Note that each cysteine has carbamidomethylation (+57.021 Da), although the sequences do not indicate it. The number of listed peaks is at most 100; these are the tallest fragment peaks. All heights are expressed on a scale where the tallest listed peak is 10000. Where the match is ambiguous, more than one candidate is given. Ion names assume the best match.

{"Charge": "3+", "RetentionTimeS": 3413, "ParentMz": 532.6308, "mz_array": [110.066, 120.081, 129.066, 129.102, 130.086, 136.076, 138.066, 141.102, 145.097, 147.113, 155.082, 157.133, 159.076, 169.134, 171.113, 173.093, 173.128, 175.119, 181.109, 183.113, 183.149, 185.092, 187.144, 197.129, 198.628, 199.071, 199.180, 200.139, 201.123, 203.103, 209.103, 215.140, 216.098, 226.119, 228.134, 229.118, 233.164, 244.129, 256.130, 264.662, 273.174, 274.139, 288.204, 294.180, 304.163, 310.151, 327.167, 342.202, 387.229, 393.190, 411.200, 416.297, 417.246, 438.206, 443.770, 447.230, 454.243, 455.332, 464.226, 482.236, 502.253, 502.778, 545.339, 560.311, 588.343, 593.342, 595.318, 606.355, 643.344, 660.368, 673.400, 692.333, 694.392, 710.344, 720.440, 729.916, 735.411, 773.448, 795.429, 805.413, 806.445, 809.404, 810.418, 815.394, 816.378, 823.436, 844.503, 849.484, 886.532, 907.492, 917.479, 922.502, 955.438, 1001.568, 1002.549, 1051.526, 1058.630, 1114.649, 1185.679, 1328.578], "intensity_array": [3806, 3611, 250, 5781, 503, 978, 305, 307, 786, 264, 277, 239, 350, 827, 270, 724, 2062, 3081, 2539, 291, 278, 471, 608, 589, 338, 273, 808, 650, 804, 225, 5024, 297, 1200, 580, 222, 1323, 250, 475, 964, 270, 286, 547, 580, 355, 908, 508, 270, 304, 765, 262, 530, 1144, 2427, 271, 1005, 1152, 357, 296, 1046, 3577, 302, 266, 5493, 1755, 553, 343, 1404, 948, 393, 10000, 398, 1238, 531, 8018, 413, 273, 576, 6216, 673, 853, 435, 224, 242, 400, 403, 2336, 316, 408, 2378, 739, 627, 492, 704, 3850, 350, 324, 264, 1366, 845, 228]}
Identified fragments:
145.097 internal AT-CO
155.082 internal AT-H2O
173.093 internal AT
175.119 y1
181.109 a2
185.092 internal TT-H2O
203.103 internal TT
209.103 b2
229.118 internal LD
244.129 internal DK
256.130 internal ATT-H2O
264.662 y4-NH3++
273.174 y4++
274.139 internal ATT
304.163 y2
310.151 b3
342.202 internal LDL
387.229 y6++
393.190 b4-H2O
411.200 b4
417.246 y3
443.770 y7++
454.243 a5
464.226 b5-H2O
482.236 b5
545.339 y4
593.342 y10++
595.318 b6
643.344 y5-NH3
660.368 y5
692.333 b7-H2O
694.392 y12++
710.344 b7
729.916 y13++
773.448 y6
805.413 b8-H2O
823.436 b8
886.532 y7
1001.568 y8
1051.526 b10
1114.649 y9
1185.679 y10
Interpretation: HATTALDLLDKLER (high, 99%)
Monoisotopic mass: 1594.8679 Da; Error: +1.7 ppm; Intensity explained: 64%; Cleavages seen: 13 of 13; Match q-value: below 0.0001; Source protein: Tetratricopeptide repeat protein 1 (SMACR_03750, A0A8S8ZH66); Precursor neutral mass: 1594.871 Da; Order not shown by the fragments: none
Looks chimeric with: TVAEHTLGLLLNSAR [z=3] - b2 201.123, y4 447.230, y5 560.311, y6 673.400, b9 922.502

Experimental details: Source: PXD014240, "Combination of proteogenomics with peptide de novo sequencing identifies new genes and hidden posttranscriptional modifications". The sample under study is from Sordaria macrospora. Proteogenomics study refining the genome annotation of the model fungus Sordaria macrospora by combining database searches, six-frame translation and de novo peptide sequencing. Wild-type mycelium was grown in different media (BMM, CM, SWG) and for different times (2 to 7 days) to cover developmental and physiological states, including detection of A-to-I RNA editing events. Mycelium ground in liquid nitrogen, buffer extraction, ethanol precipitation, trypsin or GluC digestion; fractionated peptides on Ultimate 3000 nanoLC with Q Exactive HF, or unfractionated on Orbitrap Fusion Lumos for label-free quantification and PRM; PEAKS searches. Sample details: strain: R19027 (wild type); genotype: wild type; genome: PRJNA391581; material: mycelium; time: 7 days; medium: BMM liquid medium; method: trypsin digestion, pH 8. The proteins had been digested by trypsin.